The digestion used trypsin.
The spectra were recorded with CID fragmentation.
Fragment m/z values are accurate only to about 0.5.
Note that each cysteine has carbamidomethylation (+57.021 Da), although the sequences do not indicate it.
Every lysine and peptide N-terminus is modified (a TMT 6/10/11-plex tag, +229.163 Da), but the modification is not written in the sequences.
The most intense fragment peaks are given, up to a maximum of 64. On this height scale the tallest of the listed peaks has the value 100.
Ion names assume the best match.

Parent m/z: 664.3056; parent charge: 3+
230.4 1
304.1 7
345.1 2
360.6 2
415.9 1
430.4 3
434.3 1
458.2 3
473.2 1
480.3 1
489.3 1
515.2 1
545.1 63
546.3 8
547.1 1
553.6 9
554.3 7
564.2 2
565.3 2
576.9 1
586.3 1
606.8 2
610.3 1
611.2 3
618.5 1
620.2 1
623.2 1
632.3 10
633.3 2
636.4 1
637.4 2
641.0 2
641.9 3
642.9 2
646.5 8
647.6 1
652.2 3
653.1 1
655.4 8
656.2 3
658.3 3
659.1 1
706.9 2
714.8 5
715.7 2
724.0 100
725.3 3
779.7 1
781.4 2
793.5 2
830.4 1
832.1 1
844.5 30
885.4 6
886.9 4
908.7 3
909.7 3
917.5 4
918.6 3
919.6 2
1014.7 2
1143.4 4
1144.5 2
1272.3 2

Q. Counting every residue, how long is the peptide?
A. Peptide length = 14 residues.

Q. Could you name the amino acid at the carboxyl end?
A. That is arginine (R).

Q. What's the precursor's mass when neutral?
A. The value is 1989.895 Da, the product of (m/z − 1.00728) and 3.

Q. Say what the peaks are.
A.
y11++: 724.0
b3: 545.1
b12++: 844.5
y8++: 553.6
b3 isotope: 546.3
y2: 304.1
b6: 885.4
precursor-H2O+++: 658.3
y9++: 611.2

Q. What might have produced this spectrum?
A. AEDPQDEQERMEER, probability 99%

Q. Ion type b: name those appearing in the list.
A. b3, b6 and b12.

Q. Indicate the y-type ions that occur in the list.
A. y2, y8, y9 and y11.